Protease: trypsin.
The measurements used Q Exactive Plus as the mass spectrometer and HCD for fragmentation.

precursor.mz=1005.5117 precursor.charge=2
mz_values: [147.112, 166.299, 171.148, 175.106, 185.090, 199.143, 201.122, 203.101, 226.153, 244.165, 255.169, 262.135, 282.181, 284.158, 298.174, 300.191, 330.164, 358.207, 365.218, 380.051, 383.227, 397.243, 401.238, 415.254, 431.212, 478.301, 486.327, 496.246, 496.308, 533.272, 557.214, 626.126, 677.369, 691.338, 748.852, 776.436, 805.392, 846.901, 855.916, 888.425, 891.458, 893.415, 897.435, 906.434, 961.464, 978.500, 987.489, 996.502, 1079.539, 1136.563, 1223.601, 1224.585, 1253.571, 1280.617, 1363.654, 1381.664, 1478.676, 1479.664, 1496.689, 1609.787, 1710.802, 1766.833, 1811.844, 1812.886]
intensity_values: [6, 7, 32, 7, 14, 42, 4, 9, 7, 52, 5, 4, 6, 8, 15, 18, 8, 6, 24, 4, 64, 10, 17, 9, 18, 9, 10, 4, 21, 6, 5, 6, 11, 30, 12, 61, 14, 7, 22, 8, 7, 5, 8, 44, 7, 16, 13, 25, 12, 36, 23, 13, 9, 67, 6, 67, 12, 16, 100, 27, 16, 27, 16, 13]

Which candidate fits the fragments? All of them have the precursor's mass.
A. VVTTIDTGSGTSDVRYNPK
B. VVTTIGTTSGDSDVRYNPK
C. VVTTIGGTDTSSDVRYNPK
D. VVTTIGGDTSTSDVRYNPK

A - VVTTIDTGSGTSDVRYNPK.

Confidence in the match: 0.99
Peak assignments: y1 = 147.112 | a2 = 171.148 | int TT-CO = 175.106 | int TT-H2O = 185.090 | b2 = 199.143 | int VT = 201.122 | int TT = 203.101 | y2-H2O = 226.153 | y2 = 244.165 | b3-H2O = 282.181 | b3 = 300.191 | int TID = 330.164 | y3 = 358.207 | b4-H2O = 383.227 | b4 = 401.238 | int VTTI = 415.254 | int TTID = 431.212 | b5-H2O = 496.308 | y5 = 677.369 | y13 2+ = 691.338 | y14 2+ = 748.852 | y6 = 776.436 | y15 2+ = 805.392 | y16-H2O 2+ = 846.901 | y16 2+ = 855.916 | y7 = 891.458 | y17-H2O 2+ = 897.435 | y17 2+ = 906.434 | y8-NH3 = 961.464 | y8 = 978.500 | precursor-H2O 2+ = 996.502 | y9 = 1079.539 | y10 = 1136.563 | y11 = 1223.601 | y12 = 1280.617 | y13-H2O = 1363.654 | y13 = 1381.664 | y14-H2O = 1478.676 | y14-NH3 = 1479.664 | y14 = 1496.689 | y15 = 1609.787 | y16 = 1710.802 | b17 = 1766.833 | y17 = 1811.844